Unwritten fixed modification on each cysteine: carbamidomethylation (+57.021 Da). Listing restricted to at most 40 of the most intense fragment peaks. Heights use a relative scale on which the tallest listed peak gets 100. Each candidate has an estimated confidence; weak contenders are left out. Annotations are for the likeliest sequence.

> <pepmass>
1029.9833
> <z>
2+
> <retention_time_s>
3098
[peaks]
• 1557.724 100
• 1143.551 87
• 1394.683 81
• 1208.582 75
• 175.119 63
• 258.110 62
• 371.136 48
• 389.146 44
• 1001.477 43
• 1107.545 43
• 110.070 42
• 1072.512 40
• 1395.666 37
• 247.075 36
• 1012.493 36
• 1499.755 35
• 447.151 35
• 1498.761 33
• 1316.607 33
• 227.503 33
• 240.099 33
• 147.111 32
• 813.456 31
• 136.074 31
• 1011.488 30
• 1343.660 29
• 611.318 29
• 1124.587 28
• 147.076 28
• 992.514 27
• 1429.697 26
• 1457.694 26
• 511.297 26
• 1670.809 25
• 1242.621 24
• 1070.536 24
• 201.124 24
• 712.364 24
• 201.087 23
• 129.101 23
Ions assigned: y1 +R = 175.119, y9 = 992.514, y10 +D = 1107.545, y11 +T = 1208.582, y12 +W = 1394.683, y13 +Y = 1557.724, y14 +I = 1670.809, b2 +EQ = 258.110, b3 +M = 389.146, b2-H2O = 240.099, b3-H2O = 371.136, VT internal = 201.124, imm(Y) = 136.074
Call: EQMIYWTDVTTQGSMIR - 0.99
PTMs: none; Calculated monoisotopic mass: 2057.9550 Da; Matched intensity: 42%; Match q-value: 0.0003; Source protein: Prolow-density lipoprotein receptor-related protein 1 (LRP1, E1BGJ0); Residues: 3068-3084; Protein's organism: Bos taurus; Residues the ladder does not order: E1-Q2, V9-I16

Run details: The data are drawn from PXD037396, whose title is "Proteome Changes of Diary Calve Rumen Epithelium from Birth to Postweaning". The biological material was derived from Bos taurus. Digestion was done with trypsin. Run on Q Exactive HF, fragmented with HCD.